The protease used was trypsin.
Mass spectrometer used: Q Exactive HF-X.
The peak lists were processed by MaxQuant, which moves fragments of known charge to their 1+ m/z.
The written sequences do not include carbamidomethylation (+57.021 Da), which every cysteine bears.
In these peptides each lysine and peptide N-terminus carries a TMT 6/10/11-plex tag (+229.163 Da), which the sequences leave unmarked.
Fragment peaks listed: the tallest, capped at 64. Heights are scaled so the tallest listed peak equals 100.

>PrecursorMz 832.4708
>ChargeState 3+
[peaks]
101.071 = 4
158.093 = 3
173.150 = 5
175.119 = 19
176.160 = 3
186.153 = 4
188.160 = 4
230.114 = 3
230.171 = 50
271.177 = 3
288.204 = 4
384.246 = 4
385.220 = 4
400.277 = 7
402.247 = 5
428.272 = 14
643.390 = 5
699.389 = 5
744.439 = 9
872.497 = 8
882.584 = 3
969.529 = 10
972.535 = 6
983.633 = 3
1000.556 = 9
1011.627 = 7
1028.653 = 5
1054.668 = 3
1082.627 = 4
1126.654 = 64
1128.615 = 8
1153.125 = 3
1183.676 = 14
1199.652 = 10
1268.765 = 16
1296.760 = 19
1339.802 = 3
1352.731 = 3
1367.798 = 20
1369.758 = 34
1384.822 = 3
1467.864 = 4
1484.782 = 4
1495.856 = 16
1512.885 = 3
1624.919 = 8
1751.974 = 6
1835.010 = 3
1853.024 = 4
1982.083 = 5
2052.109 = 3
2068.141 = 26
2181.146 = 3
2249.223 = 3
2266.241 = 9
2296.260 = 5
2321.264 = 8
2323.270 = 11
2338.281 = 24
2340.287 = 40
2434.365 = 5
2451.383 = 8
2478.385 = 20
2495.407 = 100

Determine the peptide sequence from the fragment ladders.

At charge 3+, a precursor m/z of 832.4708 gives a neutral mass of 2494.391 Da.

The y series goes from the C-terminus, and its starting value is water plus a proton (19.018):
y1 175.119: +156.101 = R
y2 288.204: +113.085 = L/I
y3 402.247: +114.043 = N
y5 643.390: +241.143 = a gap that fits L/I + Q (order open)
y6 744.439: +101.049 = T
y7 872.497: +128.058 = Q
y8 1000.556: +128.059 = Q
y9 1128.615: +128.059 = Q
y10 1199.652: +71.037 = A
y12 1369.758: +170.106 = a gap that fits A + V, or G + L/I (order open)
y13 1484.782: +115.024 = D
y? 2068.141: +583.359 = a gap (residues unknown)
The last y ion falls 427.26 short of MH+, which corresponds to a gap that fits P + T, after taking off the terminal +229.16 (order open)

b-ion series, N-terminus onward, starting at 1.007 (a proton):
b2 428.272: +427.265 = a gap that fits P + T, after taking off the terminal +229.16 (order open)
b4 882.584: +454.312 = a gap that fits K(+229.16) + P (order open)
b5 1011.627: +129.043 = E
b6 1126.654: +115.027 = D
b7 1183.676: +57.022 = G
b8 1296.760: +113.084 = L/I
b9 1367.798: +71.038 = A
b10 1495.856: +128.058 = Q
b12 1751.974: +256.118 = a mass that would fit Q + Q
b13 1853.024: +101.050 = T

What the steps support is [427.265][454.312]EDGLAQQQT[241.143]NLR; they leave the rest open. L = Leu or Ile.

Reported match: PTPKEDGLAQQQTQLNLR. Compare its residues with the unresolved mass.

[TMT6plex]-PT accounts for the 427.265 gap (calc. 427.263).
PK[TMT6plex] accounts for the 454.312 gap (calc. 454.311).
QL accounts for the 241.143 gap (calc. 241.143).
The peptide's calculated mass is 2494.391 Da.

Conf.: very high, 99%
Peak annotations: 2495.41: precursor, 1126.65: b6, 230.17: whole tag, 1369.76: y12, 2068.14: y16, 1367.80: b9, 1296.76: b8, 175.12: y1, 1268.77: a8, 1495.86: b10, 1183.68: b7, 428.27: b2, 1199.65: y10, 1000.56: y8, 744.44: y6, 1128.62: y9, 872.50: y7, 400.28: a2, 1011.63: b5, 1751.97: b12, 402.25: y3, 699.39: int PKED, 643.39: y5, 101.07: Q immonium, 1853.02: b13, 385.22: y3-NH3, 1467.86: a10, 288.20: y2, 1484.78: y13, 1835.01: b13-H2O, 1339.80: a9, 1352.73: y12-NH3, 271.18: y2-NH3, 983.63: a5, 882.58: b4, 230.11: int QT, 158.09: y1-NH3